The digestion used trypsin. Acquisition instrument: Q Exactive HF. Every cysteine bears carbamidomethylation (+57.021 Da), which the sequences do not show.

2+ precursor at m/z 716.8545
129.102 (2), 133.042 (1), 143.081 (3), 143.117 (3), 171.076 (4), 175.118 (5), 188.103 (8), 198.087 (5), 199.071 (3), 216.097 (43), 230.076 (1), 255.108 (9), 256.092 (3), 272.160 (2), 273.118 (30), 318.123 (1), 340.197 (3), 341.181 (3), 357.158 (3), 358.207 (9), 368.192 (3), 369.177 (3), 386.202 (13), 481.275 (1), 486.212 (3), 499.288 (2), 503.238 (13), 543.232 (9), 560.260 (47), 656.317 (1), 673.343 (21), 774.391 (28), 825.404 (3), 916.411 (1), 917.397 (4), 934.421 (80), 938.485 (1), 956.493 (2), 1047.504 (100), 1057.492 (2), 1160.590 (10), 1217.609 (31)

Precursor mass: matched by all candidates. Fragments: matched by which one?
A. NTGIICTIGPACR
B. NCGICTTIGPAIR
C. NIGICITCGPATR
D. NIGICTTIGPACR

Candidate A. Matches (b and y ions) = 13 for A, 1 for B, 1 for C and 5 for D.

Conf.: high
Labelled peaks: 133.042 is imm(C(cam)) | 175.118 is y1 | 188.103 is a2 | 198.087 is b2-H2O | 199.071 is b2-NH3 | 216.097 is b2 | 255.108 is b3-H2O | 256.092 is b3-NH3 | 272.160 is int TGI | 273.118 is b3 | 318.123 is y2-NH3 | 358.207 is a4 | 368.192 is b4-H2O | 369.177 is b4-NH3 | 386.202 is b4 | 481.275 is b5-H2O | 486.212 is y4-NH3 | 499.288 is b5 | 503.238 is y4 | 543.232 is y5-NH3 | 560.260 is y5 | 656.317 is y6-NH3 | 673.343 is y6 | 774.391 is y7 | 916.411 is y8-H2O | 917.397 is y8-NH3 | 934.421 is y8 | 1047.504 is y9 | 1160.590 is y10 | 1217.609 is y11